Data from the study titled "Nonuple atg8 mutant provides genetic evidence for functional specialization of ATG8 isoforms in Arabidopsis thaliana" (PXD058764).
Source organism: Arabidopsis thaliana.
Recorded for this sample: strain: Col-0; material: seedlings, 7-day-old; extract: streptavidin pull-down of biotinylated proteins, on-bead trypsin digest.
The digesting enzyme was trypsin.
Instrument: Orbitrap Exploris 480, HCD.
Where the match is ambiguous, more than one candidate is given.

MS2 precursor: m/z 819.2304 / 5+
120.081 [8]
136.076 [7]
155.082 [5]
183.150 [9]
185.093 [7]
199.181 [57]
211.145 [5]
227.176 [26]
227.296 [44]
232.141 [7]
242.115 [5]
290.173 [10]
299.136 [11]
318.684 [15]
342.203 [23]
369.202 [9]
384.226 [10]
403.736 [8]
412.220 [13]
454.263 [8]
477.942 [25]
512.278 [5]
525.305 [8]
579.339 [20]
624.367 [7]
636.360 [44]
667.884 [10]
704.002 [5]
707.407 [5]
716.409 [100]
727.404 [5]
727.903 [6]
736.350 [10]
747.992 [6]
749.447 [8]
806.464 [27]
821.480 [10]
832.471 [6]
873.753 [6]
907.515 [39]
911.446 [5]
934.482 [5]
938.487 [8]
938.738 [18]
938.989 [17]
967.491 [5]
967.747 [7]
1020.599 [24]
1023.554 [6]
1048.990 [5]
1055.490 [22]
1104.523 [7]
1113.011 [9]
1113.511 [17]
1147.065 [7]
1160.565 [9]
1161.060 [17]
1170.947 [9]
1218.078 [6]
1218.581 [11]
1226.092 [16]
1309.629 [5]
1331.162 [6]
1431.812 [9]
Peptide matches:
  LLDPGSSFLELSQLAGHELYEEPLPSGGIITGIGPIHGR + a sodium ion in place of a proton (+21.982 Da) (site open) - low
Measured neutral mass: 4091.116 Da
Peaks accounted for: 716.409 is y15(2+); 199.181 is a2; 636.360 is y6; 907.515 is y9; 806.464 is y8; 227.176 is b2; 477.942 is y15(3+); 1020.599 is y10; 342.203 is b3; 579.339 is y5; 1226.092 is b22(2+); 318.684 is y6(2+); 412.220 is int PSGGI; 299.136 is int PSGG; 821.480 is y17(2+); 290.173 is y5(2+); 667.884 is y14(2+); 183.150 is int PL-CO; 1431.812 is y15; 369.202 is y3; 454.263 is y9(2+); 525.305 is int PSGGII; 120.081 is immonium F; 749.447 is y7; 403.736 is y8(2+); 232.141 is y2; 624.367 is y13(2+); 136.076 is immonium Y; 185.093 is int PS; 1331.162 is b24(2+); 211.145 is int PL; 707.407 is y15-H2O(2+); 155.082 is int PG; 242.115 is int PGS